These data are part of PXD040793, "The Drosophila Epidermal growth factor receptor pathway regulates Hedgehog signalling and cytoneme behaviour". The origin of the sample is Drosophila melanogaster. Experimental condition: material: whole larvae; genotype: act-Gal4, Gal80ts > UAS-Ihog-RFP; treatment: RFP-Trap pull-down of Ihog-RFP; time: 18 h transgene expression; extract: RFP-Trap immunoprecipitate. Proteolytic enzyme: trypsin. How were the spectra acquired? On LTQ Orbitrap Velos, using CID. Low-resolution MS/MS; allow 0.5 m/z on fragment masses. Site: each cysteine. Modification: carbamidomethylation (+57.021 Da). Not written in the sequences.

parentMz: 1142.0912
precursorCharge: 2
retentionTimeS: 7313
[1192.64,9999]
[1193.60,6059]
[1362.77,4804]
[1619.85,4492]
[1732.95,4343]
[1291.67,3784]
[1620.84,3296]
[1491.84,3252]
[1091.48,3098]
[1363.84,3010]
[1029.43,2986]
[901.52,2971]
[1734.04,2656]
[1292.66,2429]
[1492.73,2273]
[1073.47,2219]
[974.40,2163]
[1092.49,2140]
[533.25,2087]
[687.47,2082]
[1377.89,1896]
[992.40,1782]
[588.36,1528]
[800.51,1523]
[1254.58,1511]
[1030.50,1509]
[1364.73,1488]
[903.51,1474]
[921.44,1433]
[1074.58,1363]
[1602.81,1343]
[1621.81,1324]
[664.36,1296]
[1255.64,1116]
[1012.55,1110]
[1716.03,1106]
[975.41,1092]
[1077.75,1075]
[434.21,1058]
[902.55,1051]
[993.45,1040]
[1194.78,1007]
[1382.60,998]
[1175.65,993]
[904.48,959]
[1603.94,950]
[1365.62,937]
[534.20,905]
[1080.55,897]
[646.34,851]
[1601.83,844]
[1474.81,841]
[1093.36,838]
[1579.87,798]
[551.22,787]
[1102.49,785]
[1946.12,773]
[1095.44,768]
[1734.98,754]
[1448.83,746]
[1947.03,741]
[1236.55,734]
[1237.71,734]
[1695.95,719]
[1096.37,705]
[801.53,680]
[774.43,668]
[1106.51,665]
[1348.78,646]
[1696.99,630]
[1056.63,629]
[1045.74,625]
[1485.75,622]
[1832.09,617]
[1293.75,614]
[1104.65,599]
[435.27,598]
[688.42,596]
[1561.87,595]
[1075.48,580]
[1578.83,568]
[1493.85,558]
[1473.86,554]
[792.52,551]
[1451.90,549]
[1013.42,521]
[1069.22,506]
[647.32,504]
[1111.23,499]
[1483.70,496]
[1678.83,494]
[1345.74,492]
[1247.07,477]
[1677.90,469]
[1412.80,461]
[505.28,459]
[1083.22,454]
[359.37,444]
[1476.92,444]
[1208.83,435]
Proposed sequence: EHANVIQEAVYQTIVNDAIR (99%)
Modifications: none
Chemical formula: C99H159N29O33
Mass error: +1.0 ppm
Intensity explained: 79%
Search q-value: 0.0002
Protein's organism: Drosophila melanogaster
Annotated peaks: 359.37 is y3, 434.21 is b4-H2O, 533.25 is b5-H2O, 551.22 is b5, 588.36 is y5, 646.34 is b6-H2O, 664.36 is b6, 687.47 is y6, 688.42 is y6 iso1, 774.43 is b7-H2O, 792.52 is b7, 800.51 is y7, 801.53 is y7 iso1, 901.52 is y8, 902.55 is y8 iso1, 903.51 is b8-H2O, 921.44 is b8, 974.40 is b9-H2O, 992.40 is b9, 993.45 is b9 iso1, 1012.55 is y9-NH3, 1013.42 is y9-NH3 iso1, 1029.43 is y9, 1030.50 is y9 iso1, 1073.47 is b10-H2O, 1077.75 is y19²⁺, 1091.48 is b10, 1092.49 is b10 iso1, 1175.65 is y10-NH3, 1192.64 is y10, 1193.60 is y10 iso1, 1236.55 is b11-H2O, 1237.71 is b11-NH3, 1254.58 is b11, 1255.64 is b11 iso1, 1291.67 is y11, 1292.66 is y11 iso1, 1345.74 is y12-NH3, 1362.77 is y12, 1363.84 is y12 iso1, 1382.60 is b12, 1473.86 is y13-H2O, 1474.81 is y13-NH3, 1483.70 is b13, 1491.84 is y13, 1492.73 is y13 iso1, 1578.83 is b14-H2O, 1579.87 is b14-NH3, 1601.83 is y14-H2O, 1602.81 is y14-NH3, 1603.94 is y14-NH3 iso1, 1619.85 is y14, 1620.84 is y14 iso1, 1677.90 is b15-H2O, 1695.95 is b15, 1696.99 is b15 iso1, 1732.95 is y15, 1734.04 is y15 iso1, 1832.09 is y16, 1946.12 is y17, 1947.03 is y17 iso1